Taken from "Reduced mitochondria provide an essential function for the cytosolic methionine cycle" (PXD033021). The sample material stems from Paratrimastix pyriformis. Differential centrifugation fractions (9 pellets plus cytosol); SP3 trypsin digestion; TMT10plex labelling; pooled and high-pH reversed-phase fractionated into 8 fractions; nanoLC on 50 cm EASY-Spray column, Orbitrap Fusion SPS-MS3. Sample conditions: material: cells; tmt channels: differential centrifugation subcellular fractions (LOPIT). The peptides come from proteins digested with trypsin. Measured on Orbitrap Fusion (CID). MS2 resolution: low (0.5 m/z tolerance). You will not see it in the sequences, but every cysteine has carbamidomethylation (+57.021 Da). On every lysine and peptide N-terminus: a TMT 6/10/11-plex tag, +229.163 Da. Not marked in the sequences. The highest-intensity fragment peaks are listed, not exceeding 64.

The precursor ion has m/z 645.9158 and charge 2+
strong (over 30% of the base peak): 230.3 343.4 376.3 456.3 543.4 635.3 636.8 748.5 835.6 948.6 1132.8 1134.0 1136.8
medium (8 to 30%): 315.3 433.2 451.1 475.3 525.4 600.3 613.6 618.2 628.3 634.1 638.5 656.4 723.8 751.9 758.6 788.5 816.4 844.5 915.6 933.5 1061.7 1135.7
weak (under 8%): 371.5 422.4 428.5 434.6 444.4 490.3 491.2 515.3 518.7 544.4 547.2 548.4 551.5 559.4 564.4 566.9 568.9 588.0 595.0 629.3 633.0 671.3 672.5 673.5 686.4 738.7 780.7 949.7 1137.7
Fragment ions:
376.3 → y1 +K
475.3 → y2 +V
635.3 → y3 +C
748.5 → y4 +L
835.6 → y5 +S
948.6 → y6 +L
343.4 → b1 +L
456.3 → b2 +L
543.4 → b3 +S
656.4 → b4 +L
816.4 → b5 +C
915.6 → b6 +V
618.2 → y3-17
525.4 → b3-18
638.5 → b4-18
315.3 → a1
428.5 → a2
515.3 → a3
788.5 → a5
636.8 → p-18^2
544.4 → b3 isotope
949.7 → y6 isotope
Matches:
- LLSLCVK: 99%
Modifications: only the fixed ones
Chemical formula: C53[13C]8H109N11[15N]2O14S
Theoretical neutral mass: 1289.8147 Da
Precursor error: +1.8 ppm
Intensity explained: 58%
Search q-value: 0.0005
From protein: ATP-binding cassette sub-family D member 3 (PAPYR_2517, A0ABQ8UTL4)
Position in protein: 661-667
Measured neutral mass: 1289.817 Da
Residues whose order the peaks leave open: none